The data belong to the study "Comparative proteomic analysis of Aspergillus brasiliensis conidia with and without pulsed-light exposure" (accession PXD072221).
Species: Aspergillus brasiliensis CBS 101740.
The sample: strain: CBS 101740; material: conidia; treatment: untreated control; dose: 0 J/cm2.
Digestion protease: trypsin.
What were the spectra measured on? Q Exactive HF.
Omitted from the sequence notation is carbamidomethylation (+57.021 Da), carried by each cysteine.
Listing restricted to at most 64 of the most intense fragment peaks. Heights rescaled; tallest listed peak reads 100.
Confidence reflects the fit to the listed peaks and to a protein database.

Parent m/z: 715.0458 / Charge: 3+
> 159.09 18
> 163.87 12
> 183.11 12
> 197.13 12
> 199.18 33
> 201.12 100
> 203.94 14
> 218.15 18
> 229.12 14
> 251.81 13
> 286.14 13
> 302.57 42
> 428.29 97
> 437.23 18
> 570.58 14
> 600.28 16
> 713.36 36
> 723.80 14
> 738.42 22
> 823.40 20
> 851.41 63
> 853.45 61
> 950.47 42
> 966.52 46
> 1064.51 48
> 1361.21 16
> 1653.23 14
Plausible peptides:
1. WIHEEGVVNILDYFPIAK (99%)
Mods: none | Elemental formula: C103H151N23O27 | Calculated mass: 2142.1150 Da | Mass error: +0.3 ppm | Cleavages seen: 9 of 17 | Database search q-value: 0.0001 | Source protein: Uncharacterized protein (ASPBRDRAFT_135349, A0A1L9U7J6) | Species: Aspergillus brasiliensis | Residues the ladder does not order: W1-H3, E4-V7, Y13-F14, P15-I16, A17-K18
Annotation:
m/z 159.09: imm. W
m/z 201.12: y2-NH3
m/z 218.15: y2
m/z 229.12: int(LD)
m/z 286.14: int(EGV)
m/z 428.29: y4
m/z 437.23: b3
m/z 738.42: y6
m/z 851.41: b7
m/z 853.45: y7
m/z 950.47: b8
m/z 966.52: y8
m/z 1064.51: b9